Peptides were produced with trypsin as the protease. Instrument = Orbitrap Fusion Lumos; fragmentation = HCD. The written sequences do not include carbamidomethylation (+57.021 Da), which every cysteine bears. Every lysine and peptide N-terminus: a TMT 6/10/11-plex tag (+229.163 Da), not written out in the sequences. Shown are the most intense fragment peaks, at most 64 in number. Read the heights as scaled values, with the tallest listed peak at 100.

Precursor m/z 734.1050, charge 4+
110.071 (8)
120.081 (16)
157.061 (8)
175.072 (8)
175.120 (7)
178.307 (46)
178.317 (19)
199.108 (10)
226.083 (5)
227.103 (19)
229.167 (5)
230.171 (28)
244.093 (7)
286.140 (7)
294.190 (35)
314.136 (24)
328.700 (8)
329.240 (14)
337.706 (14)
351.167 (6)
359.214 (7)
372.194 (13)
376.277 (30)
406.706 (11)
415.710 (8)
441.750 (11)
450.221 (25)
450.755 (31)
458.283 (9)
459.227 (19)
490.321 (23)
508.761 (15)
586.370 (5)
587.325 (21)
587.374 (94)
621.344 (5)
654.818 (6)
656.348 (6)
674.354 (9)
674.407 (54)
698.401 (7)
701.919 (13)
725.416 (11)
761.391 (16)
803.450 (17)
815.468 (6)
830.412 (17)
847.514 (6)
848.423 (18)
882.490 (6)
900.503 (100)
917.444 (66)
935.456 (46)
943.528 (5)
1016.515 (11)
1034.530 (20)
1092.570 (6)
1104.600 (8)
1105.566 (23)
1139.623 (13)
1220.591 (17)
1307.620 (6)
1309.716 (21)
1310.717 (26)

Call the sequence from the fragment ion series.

From precursor m/z 734.1050 and charge 4+, the neutral mass comes to 2932.391 Da.

For the y series, read from the C-terminus and start from water plus a proton (19.018):
y1 376.277: +357.259 = K(+229.16)
y2 490.321: +114.044 = N
y3 587.374: +97.053 = P
y4 674.407: +87.033 = S
y5 803.450: +129.043 = E
y6 900.503: +97.053 = P
y8 1104.600: +204.097 = a gap that could be F + G
From the last y ion to the intact peptide (MH+): 1828.80 = a stretch that the mass alone does not identify

From a start of one proton (1.007), the b ions read from the N-terminal end:
b1 359.214: +358.207 = E with the terminal +229.16
b2 458.283: +99.069 = V
b3 587.325: +129.042 = E
b4 674.354: +87.029 = S
b5 761.391: +87.037 = S
b6 848.423: +87.032 = S
b7 935.456: +87.033 = S
b8 1034.530: +99.074 = V
b9 1105.566: +71.036 = A
b10 1220.591: +115.025 = D
b11 1307.620: +87.029 = S

Across the two ladders, b 1307.620 to the complement of y 1104.600: 522.19 = a stretch that the mass alone does not identify

Partial sequence: EVESSSSVADS[522.19 Da][204.097 Da]PESPNK.

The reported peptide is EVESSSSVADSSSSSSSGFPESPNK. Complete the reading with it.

522.19 = SSSSSS (calculated 522.192)
204.097 = GF (calculated 204.090)
The whole peptide comes to 2932.383 Da, against 2932.391 measured.

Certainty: 0.99
Peaks accounted for: {"120.081": "F immonium", "157.061": "int. SS-H2O", "175.072": "int. SS", "199.108": "int. PE-CO", "227.103": "int. PE", "230.171": "whole tag", "286.140": "int. VAD", "294.190": "y(3)(2+)", "314.136": "int. PES", "328.700": "y(4)-H2O(2+)", "337.706": "y(4)(2+)", "359.214": "b(1)", "376.277": "y(1)", "441.750": "y(6)-H2O(2+)", "450.755": "y(6)(2+)", "458.283": "b(2)", "490.321": "y(2)", "587.325": "b(3)", "587.374": "y(3)", "656.348": "b(4)-H2O", "674.354": "b(4)", "674.407": "y(4)", "761.391": "b(5)", "803.450": "y(5)", "830.412": "b(6)-H2O", "848.423": "b(6)", "882.490": "y(6)-H2O", "900.503": "y(6)", "917.444": "b(7)-H2O", "935.456": "b(7)", "1016.515": "b(8)-H2O", "1034.530": "b(8)", "1104.600": "y(8)", "1105.566": "b(9)", "1220.591": "b(10)", "1307.620": "b(11)"}